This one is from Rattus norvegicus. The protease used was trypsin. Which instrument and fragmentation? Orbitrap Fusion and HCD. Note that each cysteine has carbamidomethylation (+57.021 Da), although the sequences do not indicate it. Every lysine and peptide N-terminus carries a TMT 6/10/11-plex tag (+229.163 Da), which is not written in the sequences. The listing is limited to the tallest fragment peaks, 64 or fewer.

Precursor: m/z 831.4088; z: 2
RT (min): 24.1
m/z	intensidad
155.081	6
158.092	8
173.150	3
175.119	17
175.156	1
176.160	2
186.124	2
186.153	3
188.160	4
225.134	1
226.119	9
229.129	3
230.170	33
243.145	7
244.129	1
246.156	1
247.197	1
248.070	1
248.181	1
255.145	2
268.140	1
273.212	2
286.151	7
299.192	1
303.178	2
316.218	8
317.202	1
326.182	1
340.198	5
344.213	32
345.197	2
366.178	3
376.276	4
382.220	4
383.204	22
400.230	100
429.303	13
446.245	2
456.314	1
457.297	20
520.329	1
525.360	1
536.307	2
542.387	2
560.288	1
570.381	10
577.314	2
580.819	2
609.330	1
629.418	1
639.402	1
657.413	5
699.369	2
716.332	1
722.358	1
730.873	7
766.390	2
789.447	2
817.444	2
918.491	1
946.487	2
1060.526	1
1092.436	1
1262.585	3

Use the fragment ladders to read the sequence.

The precursor at m/z 831.4088, charge 2+, has a neutral mass of 1660.803 Da.

y series from the C-terminal end, starting value H2O + H+ (19.018):
y1 175.119: +156.101 = R
y2 246.156: +71.037 = A
y3 303.178: +57.022 = G
y4 400.230: +97.052 = P
y? 716.332: +316.102 = a gap (residues unknown)
y? 1092.436: +376.104 = a gap (residues unknown)
Last y ion to whole peptide (MH+): 569.37 = a gap (residues unknown)

Beginning at a proton (1.007), read the b ions from the N-terminus:
b1 344.213: +343.206 = N with the terminal +229.16
b2 457.297: +113.084 = L/I
b3 570.381: +113.084 = L/I
b4 657.413: +87.032 = S
b5 817.444: +160.031 = C(+57.02)
b6 946.487: +129.043 = E
b7 1060.526: +114.039 = N
b9 1262.585: +202.059 = a gap, perhaps A + M, or D + S

Putting the steps together: NLLSCEN[gap 202.059]PGAR. This is not a full sequence. L = Leu or Ile.

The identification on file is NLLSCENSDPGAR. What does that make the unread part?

The gap of 202.059 is SD, calculated 202.059.
The whole peptide comes to 1660.804 Da, against 1660.803 measured.

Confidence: 99%
Annotated peaks:
155.081 int. PG
158.092 y1-NH3
175.119 y1
226.119 int. PGA
229.129 y2-NH3
230.170 whole tag
246.156 y2
248.070 int. SC
286.151 y3-NH3
303.178 y3
316.218 a1
344.213 b1
382.220 y4-H2O
383.204 y4-NH3
400.230 y4
429.303 a2
457.297 b2
542.387 a3
570.381 b3
629.418 a4
639.402 b4-H2O
657.413 b4
716.332 y7
789.447 a5
817.444 b5
918.491 a6
946.487 b6
1060.526 b7
1092.436 y10
1262.585 b9